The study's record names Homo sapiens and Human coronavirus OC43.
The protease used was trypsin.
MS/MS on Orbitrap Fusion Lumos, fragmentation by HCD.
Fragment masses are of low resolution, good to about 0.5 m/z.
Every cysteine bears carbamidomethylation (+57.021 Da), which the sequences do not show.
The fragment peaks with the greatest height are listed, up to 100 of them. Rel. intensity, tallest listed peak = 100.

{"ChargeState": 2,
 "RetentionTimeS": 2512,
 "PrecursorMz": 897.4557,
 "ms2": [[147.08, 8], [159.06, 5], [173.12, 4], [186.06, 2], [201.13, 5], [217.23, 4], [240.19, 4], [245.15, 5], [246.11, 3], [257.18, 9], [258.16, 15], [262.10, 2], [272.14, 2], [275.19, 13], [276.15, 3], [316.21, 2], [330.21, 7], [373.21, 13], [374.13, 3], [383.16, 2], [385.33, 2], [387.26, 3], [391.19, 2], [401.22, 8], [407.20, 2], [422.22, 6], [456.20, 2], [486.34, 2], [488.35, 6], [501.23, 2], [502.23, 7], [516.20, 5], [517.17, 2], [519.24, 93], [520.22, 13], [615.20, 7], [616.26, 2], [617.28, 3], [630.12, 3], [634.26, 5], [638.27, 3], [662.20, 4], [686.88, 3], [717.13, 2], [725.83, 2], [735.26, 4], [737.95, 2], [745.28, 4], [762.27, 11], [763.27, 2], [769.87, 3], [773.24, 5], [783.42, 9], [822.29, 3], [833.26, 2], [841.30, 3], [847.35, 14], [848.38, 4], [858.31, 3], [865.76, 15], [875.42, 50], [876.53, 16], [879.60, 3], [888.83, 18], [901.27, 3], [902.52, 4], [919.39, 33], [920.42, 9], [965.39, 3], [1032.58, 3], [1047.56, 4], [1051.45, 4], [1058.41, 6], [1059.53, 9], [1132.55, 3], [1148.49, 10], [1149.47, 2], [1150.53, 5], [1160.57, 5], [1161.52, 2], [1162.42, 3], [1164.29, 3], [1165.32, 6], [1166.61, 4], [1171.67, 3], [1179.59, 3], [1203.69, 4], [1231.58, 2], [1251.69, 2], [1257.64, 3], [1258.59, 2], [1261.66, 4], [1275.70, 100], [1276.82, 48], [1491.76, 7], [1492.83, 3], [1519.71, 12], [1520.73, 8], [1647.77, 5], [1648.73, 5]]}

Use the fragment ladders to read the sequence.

For the precursor at m/z 897.4557 in charge state 2+, the neutral mass is 1792.897 Da.

y ladder as read from the C-terminus, with water plus a proton (19.018) as the base:
y1 147.08: +128.06 = K/Q
y2 275.19: +128.11 = K/Q
y3 422.22: +147.03 = F
y4 519.24: +97.02 = P
y5 634.26: +115.02 = D
y6 735.26: +101.00 = T
y7 822.29: +87.03 = S
y8 919.39: +97.10 = P
y9 1032.58: +113.19 = L/I
y10 1179.59: +147.01 = F
End of the y ladder to MH+: 614.31 = residues left unassigned

Beginning at a proton (1.007), read the b ions from the N-terminus:
b 385.33: +384.32 = residues left unassigned
b 486.34: +101.01 = T
b 615.20: +128.86 = E
b 762.27: +147.07 = F
b 875.42: +113.15 = L/I
b 1059.53: +184.11 = a gap consistent with A + L/I, or P + S
b 1160.57: +101.04 = T
b 1275.70: +115.13 = D
b 1519.71: +244.01 = a gap consistent with D + E, or F + P, or L/I + M, or M(+15.99) + P
b 1647.77: +128.06 = K/Q
From the last b ion up to MH+ less water: 128.12 = K/Q

That gives (384.32 Da)TEFLPSTDPF(K/Q)(K/Q); these steps do not settle the rest. Leu and Ile weigh the same, so both are written L.

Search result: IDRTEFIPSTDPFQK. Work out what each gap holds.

Gap 384.32 -> IDR (384.212)
Total: 1792.900 Da calculated, 1792.897 Da from the precursor.

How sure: 0.99
Assignments: 1275.70 [b11]; 519.24 [y4]; 875.42 [b7]; 1276.82 [b11 M+1]; 919.39 [y8]; 876.53 [b7 M+1]; 258.16 [y2-NH3]; 847.35 [a7]; 275.19 [y2]; 520.22 [y4 M+1]; 1519.71 [b13]; 762.27 [b6]; 783.42 [y13²⁺]; 257.18 [y2-H2O]; 920.42 [y8 M+1]; 1059.53 [b9]; 1520.73 [b13 M+1]; 147.08 [y1]; 502.23 [y4-NH3]; 615.20 [b5]; 1491.76 [a13]; 422.22 [y3]; 1647.77 [b14]; 201.13 [a2]; 1648.73 [b14 M+1]; 1160.57 [b10]; 634.26 [y5]; 745.28 [b6-NH3]; 735.26 [y6]; 1179.59 [y10]; 822.29 [y7]; 1032.58 [y9]; 1257.64 [b11-H2O]; 1132.55 [a10]; 617.28 [y5-NH3]; 858.31 [b7-NH3]; 763.27 [b6 M+1]; 385.33 [b3]; 501.23 [y4-H2O]; 486.34 [b4]